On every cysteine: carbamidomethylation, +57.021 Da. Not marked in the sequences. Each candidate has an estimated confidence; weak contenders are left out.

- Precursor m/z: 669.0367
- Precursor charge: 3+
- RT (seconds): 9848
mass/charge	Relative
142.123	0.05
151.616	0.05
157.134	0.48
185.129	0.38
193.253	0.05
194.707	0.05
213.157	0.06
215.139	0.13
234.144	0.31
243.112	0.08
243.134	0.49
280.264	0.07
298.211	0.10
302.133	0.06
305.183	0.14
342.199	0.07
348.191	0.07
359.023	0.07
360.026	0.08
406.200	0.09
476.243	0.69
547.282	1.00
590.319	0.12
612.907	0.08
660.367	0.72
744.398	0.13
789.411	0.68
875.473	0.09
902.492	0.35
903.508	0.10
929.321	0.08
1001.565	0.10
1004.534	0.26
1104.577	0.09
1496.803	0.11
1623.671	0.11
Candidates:
  AILEYLTAEVLELAGNASK	0.99
Formula: C90H149N21O30
Calculated monoisotopic mass: 2004.0779 Da
Error: +5.2 ppm
Explained intensity: 81%
Cleavages seen: 11 of 18
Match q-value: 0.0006
Peptide ends: one end was not made by the enzyme
Order taken from the database: A1-I2, E4-Y5, L6-E9, G15-N16, S18-K19
Assigned peaks:
234.14,y2
305.18,y3
476.24,y5
547.28,y6
660.37,y7
789.41,y8
902.49,y9
1001.57,y10
185.13,b2
298.21,b3
590.32,b5
1004.53,b9
157.13,a2
213.16,int. VL
215.14,int. LT
243.13,int. LE
302.13,int. TAE
406.20,int. LEY

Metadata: Sample source (organism): Mus musculus. Sample conditions: strain: LLCsr; tumor type: lung cancer; extract: membrane-enriched fraction. The protease here was trypsin. Spectra were recorded on Q Exactive using HCD fragmentation.